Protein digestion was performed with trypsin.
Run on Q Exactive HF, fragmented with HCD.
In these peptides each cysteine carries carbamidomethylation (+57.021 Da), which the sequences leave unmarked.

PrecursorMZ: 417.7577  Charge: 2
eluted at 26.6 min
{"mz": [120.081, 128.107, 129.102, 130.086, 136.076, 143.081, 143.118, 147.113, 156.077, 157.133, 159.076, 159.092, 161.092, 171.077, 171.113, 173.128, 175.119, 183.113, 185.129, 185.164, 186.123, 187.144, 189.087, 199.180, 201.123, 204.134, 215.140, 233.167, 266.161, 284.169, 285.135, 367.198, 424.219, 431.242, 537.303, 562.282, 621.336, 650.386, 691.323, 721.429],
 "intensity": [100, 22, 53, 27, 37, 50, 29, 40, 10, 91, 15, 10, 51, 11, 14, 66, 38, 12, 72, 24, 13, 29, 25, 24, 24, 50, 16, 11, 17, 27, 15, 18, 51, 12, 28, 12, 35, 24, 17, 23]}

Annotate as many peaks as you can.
{"147.113": "y1 +K", "204.134": "y2 +G", "367.198": "y3 +Y", "424.219": "y4 +G", "537.303": "y5 +I", "650.386": "y6 +L", "721.429": "y7 +A", "185.129": "b2 +IA", "129.102": "y1-18", "130.086": "y1-17", "186.123": "y2-18", "157.133": "a2", "136.076": "Imm-Y"}

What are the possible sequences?
IALIGYGK (high)

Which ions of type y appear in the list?
y1, y2, y3, y4, y5, y6 and y7.